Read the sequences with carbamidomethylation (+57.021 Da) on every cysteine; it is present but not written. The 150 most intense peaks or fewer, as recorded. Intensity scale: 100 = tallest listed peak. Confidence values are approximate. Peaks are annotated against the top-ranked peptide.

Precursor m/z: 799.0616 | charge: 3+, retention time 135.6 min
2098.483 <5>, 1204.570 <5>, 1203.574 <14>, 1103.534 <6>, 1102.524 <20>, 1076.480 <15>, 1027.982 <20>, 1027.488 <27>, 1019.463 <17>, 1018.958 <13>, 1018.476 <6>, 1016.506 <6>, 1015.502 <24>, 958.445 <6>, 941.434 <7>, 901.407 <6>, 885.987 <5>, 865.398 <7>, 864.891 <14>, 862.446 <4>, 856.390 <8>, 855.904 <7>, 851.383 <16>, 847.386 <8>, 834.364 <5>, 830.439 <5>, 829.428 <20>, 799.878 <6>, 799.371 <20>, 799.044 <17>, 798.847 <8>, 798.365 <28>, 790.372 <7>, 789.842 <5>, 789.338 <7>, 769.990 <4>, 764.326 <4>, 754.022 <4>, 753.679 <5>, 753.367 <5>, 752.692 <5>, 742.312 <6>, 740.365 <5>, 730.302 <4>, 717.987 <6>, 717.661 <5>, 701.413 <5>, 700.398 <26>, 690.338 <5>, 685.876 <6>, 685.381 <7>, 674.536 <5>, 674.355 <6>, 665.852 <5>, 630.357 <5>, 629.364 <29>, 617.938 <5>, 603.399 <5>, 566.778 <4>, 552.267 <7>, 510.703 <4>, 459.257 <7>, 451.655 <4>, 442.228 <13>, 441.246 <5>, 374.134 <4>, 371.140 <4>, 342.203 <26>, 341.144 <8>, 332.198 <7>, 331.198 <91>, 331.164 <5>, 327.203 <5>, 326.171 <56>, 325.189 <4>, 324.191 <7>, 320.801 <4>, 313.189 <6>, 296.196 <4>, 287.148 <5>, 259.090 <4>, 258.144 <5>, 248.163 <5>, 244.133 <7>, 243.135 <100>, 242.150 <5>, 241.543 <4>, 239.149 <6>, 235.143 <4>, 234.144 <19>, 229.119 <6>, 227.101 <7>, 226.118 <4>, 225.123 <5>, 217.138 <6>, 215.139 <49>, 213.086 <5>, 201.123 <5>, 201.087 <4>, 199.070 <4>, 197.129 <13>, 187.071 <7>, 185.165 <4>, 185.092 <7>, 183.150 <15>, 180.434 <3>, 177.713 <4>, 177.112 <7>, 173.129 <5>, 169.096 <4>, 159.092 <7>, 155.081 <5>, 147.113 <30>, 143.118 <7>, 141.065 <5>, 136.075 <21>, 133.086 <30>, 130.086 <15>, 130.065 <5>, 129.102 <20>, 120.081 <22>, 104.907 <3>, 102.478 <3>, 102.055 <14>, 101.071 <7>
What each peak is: 147.113: y1 +K; 234.144: y2 +S; 331.198: y3 +P; 459.257: y4 +Q; 629.364: y6 +GL; 700.398: y7 +A; 829.428: y8 +E; 1015.502: y10 +GE; 1102.524: y11 +S; 1203.574: y12 +T; 864.891: y17++; 1027.488: y20++ +PLD; 243.135: b2 +EL; 342.203: b3 +V; 129.102: y1-H2O; 130.086: y1-NH3; 313.189: y3-H2O; 441.246: y4-H2O; 442.228: y4-NH3; 855.904: y17-H2O++; 856.390: y17-NH3++; 1018.476: y20-H2O++; 1018.958: y20-NH3++; 225.123: b2-H2O; 324.191: b3-H2O; 102.055: a1; 215.139: a2; 185.092: int PS; 187.071: int GE; 197.129: int VP; 201.087: int EA; 201.123: int LD-CO; 213.086: int DP; 226.118: int QP; 227.101: int PE; 229.119: int LD; 242.150: int LQ; 259.090: int EE; 326.171: int PLD; 341.144: int PEN; 552.267: int PLDPE; 101.071: imm. Q; 332.198: y3 isotope; 830.439: y8 isotope; 865.398: y17++ isotope; 1016.506: y10 isotope; 1019.463: y20-NH3++ isotope; 1027.982: y20++ isotope; 1103.534: y11 isotope; 1204.570: y12 isotope
Suggested sequence: ELVPLDPENGQTSGEEAGLQPSK, secure, 99%
Modifications: none; Formula: C101H163N27O40; Calculated monoisotopic mass: 2394.1551 Da; Precursor mass error: +3.3 ppm; Share of listed intensity explained: 62%; Protein match: Ribosomal protein S6 kinase alpha-1 (RPS6KA1, Q15418); Location: 14-36; Observed mass: 2394.163 Da

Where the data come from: Sample: Homo sapiens. The technique used to fragment the peptides was HCD.